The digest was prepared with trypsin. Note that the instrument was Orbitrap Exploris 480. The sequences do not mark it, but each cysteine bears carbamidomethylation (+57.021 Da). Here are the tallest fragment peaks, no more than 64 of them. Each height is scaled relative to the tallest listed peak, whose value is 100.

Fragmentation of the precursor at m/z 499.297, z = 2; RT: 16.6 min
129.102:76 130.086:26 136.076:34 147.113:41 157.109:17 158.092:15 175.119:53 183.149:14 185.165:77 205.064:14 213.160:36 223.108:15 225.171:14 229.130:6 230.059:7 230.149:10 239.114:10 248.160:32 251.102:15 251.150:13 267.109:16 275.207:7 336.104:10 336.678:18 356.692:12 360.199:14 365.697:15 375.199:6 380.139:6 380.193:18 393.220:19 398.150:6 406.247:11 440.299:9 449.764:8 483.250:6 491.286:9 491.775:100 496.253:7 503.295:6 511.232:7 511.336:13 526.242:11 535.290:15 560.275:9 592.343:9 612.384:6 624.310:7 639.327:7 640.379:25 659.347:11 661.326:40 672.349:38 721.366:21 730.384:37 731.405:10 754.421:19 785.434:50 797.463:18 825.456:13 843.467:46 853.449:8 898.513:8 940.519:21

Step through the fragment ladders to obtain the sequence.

Neutral precursor mass: 996.579 Da, from m/z 499.297 at charge 2+.

y series (read from the C-terminus; start 19.018, water plus a proton):
y1 147.113: +128.095 = K
y2 275.207: +128.094 = K
y3 406.247: +131.040 = M
y4 535.290: +129.043 = E
y5 672.349: +137.059 = H
y6 785.434: +113.085 = L/I
y7 898.513: +113.079 = L/I
Mass difference, last y ion to MH+: 99.07 = V

From a start of one proton (1.007), the b ions read from the N-terminal end:
b2 213.160: +212.153 = tentatively L/I + V, order unknown
b 592.343: +379.183 = a gap that this step does not resolve
Subtract the last b ion from the whole peptide (MH+, less water): 387.23 = a gap that this step does not resolve

The matched peptide reads VIIHEMKK and has a calculated mass of 996.579 Da. Caveat: nothing in these steps tells L from I.

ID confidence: high
Fragment annotation: 185.165: a(2), 129.102: y(1)-H2O, 785.434: y(6), 147.113: y(1), 672.349: y(5), 213.160: b(2), 130.086: y(1)-NH3, 393.220: y(6) 2+, 380.193: internal IHE, 336.678: y(5) 2+, 535.290: y(4), 526.242: internal HEMK, 406.247: y(3), 592.343: b(5), 898.513: y(7), 449.764: y(7) 2+, 275.207: y(2), 511.232: internal IHEM, 398.150: internal HEM, 380.139: internal HEM-H2O
Likely also present: RIAVAENAR (2+, m/z 500.29): 175.119: y(1), 360.199: y(3), 440.299: b(4), 511.336: b(5), 560.275: y(5), 640.379: b(6), 659.347: y(6), 730.384: y(7), 754.421: b(7), 825.456: b(8), 843.467: y(8)